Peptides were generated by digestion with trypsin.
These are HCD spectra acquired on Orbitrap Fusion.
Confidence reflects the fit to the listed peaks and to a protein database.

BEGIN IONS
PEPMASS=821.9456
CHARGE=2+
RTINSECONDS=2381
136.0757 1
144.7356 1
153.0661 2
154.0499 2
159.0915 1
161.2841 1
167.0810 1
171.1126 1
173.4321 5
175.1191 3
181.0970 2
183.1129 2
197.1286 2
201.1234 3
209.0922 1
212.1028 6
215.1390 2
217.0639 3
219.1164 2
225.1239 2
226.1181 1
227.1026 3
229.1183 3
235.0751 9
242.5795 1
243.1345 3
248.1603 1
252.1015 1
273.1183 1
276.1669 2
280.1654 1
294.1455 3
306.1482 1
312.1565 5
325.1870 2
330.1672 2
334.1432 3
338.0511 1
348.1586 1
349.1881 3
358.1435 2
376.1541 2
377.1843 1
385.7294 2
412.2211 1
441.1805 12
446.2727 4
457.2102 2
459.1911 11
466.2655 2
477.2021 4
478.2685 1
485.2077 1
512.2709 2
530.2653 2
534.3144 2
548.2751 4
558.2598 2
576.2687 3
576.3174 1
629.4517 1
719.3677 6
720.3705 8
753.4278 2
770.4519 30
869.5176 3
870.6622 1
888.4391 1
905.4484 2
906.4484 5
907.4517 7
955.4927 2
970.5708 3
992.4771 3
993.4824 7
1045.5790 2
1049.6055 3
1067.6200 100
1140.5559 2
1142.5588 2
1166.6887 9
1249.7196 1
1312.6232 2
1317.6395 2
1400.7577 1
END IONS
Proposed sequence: ELSM(ox)VPTVPQVSLAR [very high]
Chemical formula: C71H123N19O23S; Monoisotopic mass: 1641.8760 Da; Cleavages seen: 9 of 14
Explained peaks: 175.1191 [y1+]; 183.1129 [internal LS-H2O]; 197.1286 [internal VP]; 201.1234 [internal LS]; 215.1390 [a2+]; 217.0639 [internal SM(ox)-H2O]; 225.1239 [b2-H2O+]; 226.1181 [internal PQ]; 235.0751 [internal SM(ox)]; 243.1345 [b2+]; 312.1565 [b3-H2O+]; 325.1870 [internal VPQ]; 330.1672 [b3+]; 334.1432 [internal SM(ox)V]; 348.1586 [internal LSM(ox)]; 385.7294 [y7++]; 412.2211 [internal PQVS]; 446.2727 [y4+]; 459.1911 [b4-H2O+]; 477.2021 [b4+]; 512.2709 [b5-CH4SO+]; 534.3144 [y10++]; 548.2751 [a5+]; 558.2598 [b5-H2O+]; 576.2687 [b5+]; 753.4278 [y7-NH3+]; 770.4519 [y7+]; 869.5176 [y8+]; 970.5708 [y9+]; 1049.6055 [y10-H2O+]; 1067.6200 [y10+]; 1166.6887 [y11+]; 1249.7196 [y12-CH4SO+]; 1400.7577 [y13+]